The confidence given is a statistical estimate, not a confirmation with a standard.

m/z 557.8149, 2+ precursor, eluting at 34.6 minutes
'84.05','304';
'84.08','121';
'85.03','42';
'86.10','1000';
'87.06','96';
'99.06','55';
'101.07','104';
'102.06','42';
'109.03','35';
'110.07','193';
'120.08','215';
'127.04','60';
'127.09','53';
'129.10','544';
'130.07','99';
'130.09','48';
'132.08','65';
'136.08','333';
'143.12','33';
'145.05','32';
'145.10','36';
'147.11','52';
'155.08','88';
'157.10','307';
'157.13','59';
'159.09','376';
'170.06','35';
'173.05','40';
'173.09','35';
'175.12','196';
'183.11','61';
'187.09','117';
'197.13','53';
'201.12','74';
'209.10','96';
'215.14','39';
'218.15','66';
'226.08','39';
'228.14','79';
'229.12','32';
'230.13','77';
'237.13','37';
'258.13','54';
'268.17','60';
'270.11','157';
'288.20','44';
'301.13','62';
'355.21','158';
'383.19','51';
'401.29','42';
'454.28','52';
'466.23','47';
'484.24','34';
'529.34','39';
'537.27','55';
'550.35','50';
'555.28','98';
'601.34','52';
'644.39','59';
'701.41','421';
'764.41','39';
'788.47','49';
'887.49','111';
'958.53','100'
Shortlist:
1. GVAWGGWLLR (0.99)
Chemical formula: C54H79N15O11; Theoretical neutral mass: 1113.6083 Da; Bonds covered: 7 of 9; From protein: NADH-quinone oxidoreductase, membrane subunit L (nuoL, A0A0K2G7Z1); Order not fixed by the main ion series: G1-V2, G6-W7
Assigned peaks: imm(L/I) = 86.10, a2 = 129.10, b2 = 157.10, imm(W) = 159.09, y1 = 175.12, b3 = 228.14, AW-CO internal = 230.13, AW internal = 258.13, y2 = 288.20, WGG internal = 301.13, y3 = 401.29, y5 = 644.39, y6 = 701.41, y7 = 887.49, y8 = 958.53

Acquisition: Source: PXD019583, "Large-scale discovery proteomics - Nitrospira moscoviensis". Species sampled: Nitrospira moscoviensis. Digestion was done with trypsin. Instrument of acquisition: Q Exactive.